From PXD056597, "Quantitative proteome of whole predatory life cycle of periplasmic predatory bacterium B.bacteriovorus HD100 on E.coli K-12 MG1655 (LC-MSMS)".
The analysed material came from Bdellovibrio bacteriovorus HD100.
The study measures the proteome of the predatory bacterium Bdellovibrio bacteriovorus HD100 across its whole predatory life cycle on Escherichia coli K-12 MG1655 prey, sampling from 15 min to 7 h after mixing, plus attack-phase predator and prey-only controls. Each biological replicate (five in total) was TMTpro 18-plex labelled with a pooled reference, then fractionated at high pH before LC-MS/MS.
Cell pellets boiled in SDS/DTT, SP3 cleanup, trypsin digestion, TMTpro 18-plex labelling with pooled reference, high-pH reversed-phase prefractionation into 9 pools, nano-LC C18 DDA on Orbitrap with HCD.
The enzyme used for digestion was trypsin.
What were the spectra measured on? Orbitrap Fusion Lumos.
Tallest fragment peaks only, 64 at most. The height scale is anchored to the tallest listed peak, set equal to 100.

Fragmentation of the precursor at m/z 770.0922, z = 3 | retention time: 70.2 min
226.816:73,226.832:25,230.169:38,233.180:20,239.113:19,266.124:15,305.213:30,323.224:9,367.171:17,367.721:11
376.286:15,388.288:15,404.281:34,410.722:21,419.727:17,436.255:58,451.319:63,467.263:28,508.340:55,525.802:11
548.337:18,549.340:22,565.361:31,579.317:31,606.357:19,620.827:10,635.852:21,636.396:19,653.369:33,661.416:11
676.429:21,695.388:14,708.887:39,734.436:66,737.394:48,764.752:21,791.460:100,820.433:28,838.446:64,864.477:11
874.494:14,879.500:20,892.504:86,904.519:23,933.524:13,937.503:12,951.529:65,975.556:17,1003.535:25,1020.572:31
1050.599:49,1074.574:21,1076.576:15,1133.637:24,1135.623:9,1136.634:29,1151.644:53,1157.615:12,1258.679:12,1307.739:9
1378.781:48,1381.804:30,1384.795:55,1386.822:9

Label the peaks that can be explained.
[(239.113, "int TH"), (266.124, "int HQ"), (305.213, "cleaved tag"), (367.171, "int THQ"), (367.721, "y4²⁺"), (436.255, "b1"), (451.319, "y1"), (508.340, "y2"), (549.340, "b2"), (579.317, "y8²⁺"), (606.357, "b3"), (620.827, "y9-H2O²⁺"), (635.852, "b9-H2O²⁺"), (708.887, "b10²⁺"), (734.436, "y4"), (737.394, "b4"), (791.460, "y5"), (820.433, "b5-H2O"), (838.446, "b5"), (874.494, "y6-H2O"), (892.504, "y6"), (933.524, "b6-H2O"), (951.529, "b6"), (1003.535, "y7-NH3"), (1020.572, "y7"), (1050.599, "b7"), (1133.637, "b8-H2O"), (1151.644, "b8"), (1157.615, "y8"), (1258.679, "y9")]

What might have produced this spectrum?
[+304.2071]-MIGMTLVTHQTGPEGK[+304.2071]
How sure: 99%
Apparently also in the isolation window: [+304.2071]-VGSLGWANK[+304.2071]/2 at m/z 770.46, with b3 548.337, y2 565.361, y3 636.396, b4 661.416, y5 879.500, b6 904.519, b7 975.556, y8 1136.634